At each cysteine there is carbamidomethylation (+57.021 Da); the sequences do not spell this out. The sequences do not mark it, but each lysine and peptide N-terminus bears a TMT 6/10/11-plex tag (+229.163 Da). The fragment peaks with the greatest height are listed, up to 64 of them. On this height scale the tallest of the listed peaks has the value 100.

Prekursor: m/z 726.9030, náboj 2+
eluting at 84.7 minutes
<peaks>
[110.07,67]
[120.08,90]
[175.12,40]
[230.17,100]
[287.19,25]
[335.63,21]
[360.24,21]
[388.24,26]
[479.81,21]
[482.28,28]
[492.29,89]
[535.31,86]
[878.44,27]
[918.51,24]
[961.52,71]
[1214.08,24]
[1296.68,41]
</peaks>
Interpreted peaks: y1+ +R (175.12) | y4+ +FIG (492.29) | y8+ (918.51) | b1+ +G (287.19) | b2+ +T (388.24) | b3+ +F (535.31) | b7+ (961.52) | a2+ (360.24) | imm. F (120.08) | whole tag (230.17)
Match: GTFPLTDFIGR, 99%
Elemental formula: C65[13C]4H106N15[15N]O18 | Calculated mass: 1451.7976 Da | Precursor error: -4.2 ppm | Matched intensity: 71% | Bonds covered: 5 of 10 | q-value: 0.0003 | Source protein: Phytanoyl-CoA dioxygenase domain-containing protein 1 (phyhd1, Q5U3U0) | Precursor neutral mass: 1451.791 Da

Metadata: The sample material stems from Danio rerio. Conditions of this sample: material: liver; time: 21 days exposure. Enzyme used for proteolysis: trypsin. The mass spectrometer used for acquisition was Q Exactive.